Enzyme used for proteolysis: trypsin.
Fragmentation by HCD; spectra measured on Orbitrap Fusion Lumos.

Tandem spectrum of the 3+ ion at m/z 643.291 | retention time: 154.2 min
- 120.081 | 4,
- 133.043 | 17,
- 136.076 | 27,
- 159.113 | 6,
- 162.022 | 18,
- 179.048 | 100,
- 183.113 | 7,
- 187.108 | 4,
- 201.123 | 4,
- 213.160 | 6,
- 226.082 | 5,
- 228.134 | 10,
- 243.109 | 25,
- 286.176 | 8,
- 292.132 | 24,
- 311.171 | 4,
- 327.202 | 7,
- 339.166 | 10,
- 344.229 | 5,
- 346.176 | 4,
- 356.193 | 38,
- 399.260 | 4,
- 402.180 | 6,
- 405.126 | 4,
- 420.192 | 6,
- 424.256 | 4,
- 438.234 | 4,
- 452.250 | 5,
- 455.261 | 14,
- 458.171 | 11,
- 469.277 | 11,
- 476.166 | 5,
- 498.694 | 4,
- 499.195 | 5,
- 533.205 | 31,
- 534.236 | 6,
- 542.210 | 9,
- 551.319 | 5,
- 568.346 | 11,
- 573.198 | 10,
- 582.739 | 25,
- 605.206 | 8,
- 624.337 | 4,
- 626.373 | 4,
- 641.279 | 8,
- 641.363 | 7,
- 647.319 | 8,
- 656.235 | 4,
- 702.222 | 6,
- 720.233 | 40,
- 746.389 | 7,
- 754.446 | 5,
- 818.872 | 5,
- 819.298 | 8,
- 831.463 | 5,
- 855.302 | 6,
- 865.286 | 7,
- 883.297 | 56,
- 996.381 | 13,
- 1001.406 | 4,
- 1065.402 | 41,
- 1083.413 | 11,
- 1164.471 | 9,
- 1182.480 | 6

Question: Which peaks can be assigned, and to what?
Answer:
- y1, 179.048
- y2, 292.132
- y3, 420.192
- y4, 534.236
- y5, 647.319
- y6, 746.389
- b3, 405.126
- b4, 476.166
- b5, 605.206
- b6, 720.233
- b7, 883.297
- b8, 996.381
- b9, 1083.413
- b10, 1182.480
- y3-H2O, 402.180
- b6-CH4SO, 656.235
- b6-H2O, 702.222
- b7-CH4SO, 819.298
- b7-H2O, 865.286
- b9-H2O, 1065.402
- b10-H2O, 1164.471
- a7, 855.302
- int(SV-CO), 159.113
- int(LS-H2O), 183.113
- int(SV), 187.108
- int(LS), 201.123
- int(VL), 213.160
- int(LN), 228.134
- int(NQ), 243.109
- int(SVV), 286.176
- int(VLN), 327.202
- int(LNQ), 356.193
- int(LSVV), 399.260
- int(VLNQ), 455.261
- int(PC(+57.02)AE), 458.171
- int(LNQL), 469.277
- int(PC(+57.02)AED), 573.198
- imm(C(cam)), 133.043
- imm(Y), 136.076

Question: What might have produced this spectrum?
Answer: M(+15.99)PC(+57.02)AEDYLSVVLNQLC(+57.02) (90%) or MP(+15.99)C(+57.02)AEDYLSVVLNQLC(+57.02) (10%)

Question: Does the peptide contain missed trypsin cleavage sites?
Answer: Missed cleavages: none.

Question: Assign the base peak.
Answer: m/z: 179.048 | Ion: y1 | Description: the last residue (C), charge 1+